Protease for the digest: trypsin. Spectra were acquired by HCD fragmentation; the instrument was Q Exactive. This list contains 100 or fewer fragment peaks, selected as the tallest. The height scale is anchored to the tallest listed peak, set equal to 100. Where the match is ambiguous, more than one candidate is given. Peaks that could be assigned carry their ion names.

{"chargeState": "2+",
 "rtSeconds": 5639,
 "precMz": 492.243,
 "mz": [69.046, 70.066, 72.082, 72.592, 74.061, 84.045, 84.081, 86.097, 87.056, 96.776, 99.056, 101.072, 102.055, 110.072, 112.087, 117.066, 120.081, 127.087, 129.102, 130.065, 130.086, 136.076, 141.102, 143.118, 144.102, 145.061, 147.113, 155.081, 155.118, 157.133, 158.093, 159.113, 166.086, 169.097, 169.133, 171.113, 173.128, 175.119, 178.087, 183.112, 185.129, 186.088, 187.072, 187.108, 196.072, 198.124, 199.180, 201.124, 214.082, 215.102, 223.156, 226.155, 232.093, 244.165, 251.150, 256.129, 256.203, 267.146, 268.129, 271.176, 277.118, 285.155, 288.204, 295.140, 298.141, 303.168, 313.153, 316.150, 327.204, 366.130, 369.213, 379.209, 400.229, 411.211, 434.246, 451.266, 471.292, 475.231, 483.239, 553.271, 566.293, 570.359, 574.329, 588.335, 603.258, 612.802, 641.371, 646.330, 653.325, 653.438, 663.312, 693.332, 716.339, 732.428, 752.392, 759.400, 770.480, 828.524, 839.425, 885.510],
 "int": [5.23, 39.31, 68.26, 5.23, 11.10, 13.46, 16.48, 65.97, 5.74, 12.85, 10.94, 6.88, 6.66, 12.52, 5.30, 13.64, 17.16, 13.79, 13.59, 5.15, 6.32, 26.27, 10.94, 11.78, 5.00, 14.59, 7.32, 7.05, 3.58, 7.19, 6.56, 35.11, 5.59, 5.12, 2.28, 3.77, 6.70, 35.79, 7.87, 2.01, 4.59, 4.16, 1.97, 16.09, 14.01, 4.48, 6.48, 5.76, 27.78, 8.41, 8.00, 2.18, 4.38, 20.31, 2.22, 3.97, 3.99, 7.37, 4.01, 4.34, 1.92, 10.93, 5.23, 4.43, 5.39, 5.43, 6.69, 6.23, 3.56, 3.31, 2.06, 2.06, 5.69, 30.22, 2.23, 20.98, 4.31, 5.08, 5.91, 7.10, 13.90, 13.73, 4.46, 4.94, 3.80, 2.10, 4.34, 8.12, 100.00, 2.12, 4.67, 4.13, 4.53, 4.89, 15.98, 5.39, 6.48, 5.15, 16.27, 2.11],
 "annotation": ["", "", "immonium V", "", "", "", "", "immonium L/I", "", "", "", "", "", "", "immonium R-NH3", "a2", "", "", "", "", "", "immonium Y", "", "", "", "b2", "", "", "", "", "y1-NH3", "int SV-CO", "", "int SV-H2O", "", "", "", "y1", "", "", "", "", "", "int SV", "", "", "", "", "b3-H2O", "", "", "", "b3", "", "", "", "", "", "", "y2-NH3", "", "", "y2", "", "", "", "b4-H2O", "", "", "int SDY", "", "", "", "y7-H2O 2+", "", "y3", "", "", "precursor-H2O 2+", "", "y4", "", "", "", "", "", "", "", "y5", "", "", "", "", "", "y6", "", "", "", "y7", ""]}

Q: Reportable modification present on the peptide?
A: No, none to report.

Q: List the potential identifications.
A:
#1 GSSVSDYIR - 0.99

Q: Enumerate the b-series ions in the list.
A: b2 and b3.

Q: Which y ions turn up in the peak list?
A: y1, y2, y3, y4, y5, y6 and y7.

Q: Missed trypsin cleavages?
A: Missed cleavages: none.

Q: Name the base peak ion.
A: m/z: 653.325 | Ion: y5 | Description: the last 5 residues (SDYIR), charge 1+